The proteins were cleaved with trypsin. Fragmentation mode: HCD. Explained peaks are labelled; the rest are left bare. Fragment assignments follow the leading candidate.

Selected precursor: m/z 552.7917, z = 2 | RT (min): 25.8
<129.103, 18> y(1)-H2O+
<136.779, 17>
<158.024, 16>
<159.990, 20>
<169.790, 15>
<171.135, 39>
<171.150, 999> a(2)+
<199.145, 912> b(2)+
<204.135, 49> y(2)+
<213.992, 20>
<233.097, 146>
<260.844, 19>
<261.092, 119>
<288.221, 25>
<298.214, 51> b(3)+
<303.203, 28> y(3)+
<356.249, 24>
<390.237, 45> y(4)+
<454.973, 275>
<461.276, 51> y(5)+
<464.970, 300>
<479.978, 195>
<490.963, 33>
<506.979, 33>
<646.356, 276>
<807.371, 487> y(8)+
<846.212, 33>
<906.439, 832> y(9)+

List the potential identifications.
* VVVC[Carbamidomethyl]GQ[Deamidated]ASVGK (prob. 0.99)

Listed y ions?
y2, y3, y4, y5, y8 and y9.

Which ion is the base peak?
m/z 171.150 is due to a(2)+, that is, the first 2 residues (VV), charge 1+, minus CO.

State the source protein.
NF-kappa-B inhibitor-interacting Ras-like protein 2 (NKIRAS2, Q9NYR9), residues 7 to 17.